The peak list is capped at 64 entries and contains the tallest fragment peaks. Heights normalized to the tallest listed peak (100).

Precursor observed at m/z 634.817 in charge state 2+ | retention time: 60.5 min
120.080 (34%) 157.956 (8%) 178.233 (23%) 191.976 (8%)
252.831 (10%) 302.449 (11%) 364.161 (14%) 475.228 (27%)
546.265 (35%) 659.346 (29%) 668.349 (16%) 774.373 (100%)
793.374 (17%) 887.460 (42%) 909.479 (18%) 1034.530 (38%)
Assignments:
- y4, 475.228
- y5 +A, 546.265
- y6 +L, 659.346
- y7 +D, 774.373
- y8 +I, 887.460
- y9 +F, 1034.530
- imm. F, 120.080
Peptide matches: {"FSFIDLAGNER": "99%"}
Modified residues: none
Calculated monoisotopic mass: 1267.6197 Da
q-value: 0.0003
Taxon: Drosophila melanogaster
Observed mass: 1267.619 Da
Order not shown by the fragments: F1-S2, G8-R11

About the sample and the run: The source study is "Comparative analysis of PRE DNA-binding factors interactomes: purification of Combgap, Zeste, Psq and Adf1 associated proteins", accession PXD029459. Sample from Drosophila melanogaster. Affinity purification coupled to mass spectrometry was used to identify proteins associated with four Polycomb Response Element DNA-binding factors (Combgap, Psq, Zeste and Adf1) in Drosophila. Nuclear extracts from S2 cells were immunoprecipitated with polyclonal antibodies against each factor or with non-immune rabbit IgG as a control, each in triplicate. Sample details: strain: S2 cells; material: nuclear extract; extract: immunoprecipitation eluate. Proteins were subjected to digestion with trypsin. Measurements were performed with Orbitrap Fusion Lumos as the instrument.